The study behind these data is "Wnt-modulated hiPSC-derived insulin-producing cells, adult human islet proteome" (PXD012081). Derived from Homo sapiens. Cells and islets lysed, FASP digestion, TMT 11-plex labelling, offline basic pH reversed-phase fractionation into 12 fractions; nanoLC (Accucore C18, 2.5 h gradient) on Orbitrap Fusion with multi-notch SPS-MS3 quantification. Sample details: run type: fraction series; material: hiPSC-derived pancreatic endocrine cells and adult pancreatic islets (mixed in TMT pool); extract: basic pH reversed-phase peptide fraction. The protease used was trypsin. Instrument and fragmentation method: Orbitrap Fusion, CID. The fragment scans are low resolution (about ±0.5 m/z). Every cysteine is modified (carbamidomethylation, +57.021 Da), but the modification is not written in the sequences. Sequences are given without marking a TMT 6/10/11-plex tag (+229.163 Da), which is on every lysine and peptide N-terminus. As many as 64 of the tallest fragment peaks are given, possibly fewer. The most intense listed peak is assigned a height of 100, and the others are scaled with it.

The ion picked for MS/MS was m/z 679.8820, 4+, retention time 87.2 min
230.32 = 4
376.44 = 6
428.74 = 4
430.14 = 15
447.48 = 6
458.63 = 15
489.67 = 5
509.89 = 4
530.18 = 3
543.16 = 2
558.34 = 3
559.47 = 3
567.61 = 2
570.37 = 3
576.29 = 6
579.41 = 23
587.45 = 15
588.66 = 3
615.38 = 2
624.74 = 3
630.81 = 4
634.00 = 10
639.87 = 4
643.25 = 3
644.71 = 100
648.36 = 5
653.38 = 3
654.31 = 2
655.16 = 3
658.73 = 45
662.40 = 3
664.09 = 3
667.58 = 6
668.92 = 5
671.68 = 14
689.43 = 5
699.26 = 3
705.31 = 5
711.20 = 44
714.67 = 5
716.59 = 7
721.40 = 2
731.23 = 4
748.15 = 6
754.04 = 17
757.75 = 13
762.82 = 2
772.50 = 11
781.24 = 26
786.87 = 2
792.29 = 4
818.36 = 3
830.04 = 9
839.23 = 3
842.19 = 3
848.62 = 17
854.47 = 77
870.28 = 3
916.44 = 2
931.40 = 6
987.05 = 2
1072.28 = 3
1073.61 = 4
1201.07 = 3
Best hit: LDELRGQDEGKAQELEAK (very high)
Elemental formula: C108[13C]12H201N28[15N]3O39; Monoisotopic mass: 2715.5012 Da; Matched intensity: 28%; Measured neutral mass: 2715.499 Da
Matched peaks: 376.44 -> y_1, 447.48 -> y_2, 689.43 -> y_4, 716.59 -> y_9^2, 781.24 -> y_10^2, 711.20 -> y_15^3, 754.04 -> y_16^3, 458.63 -> b_2, 587.45 -> b_3, 634.00 -> b_13^3, 757.75 -> b_16^3, 671.68 -> y_4-18 or b_10^2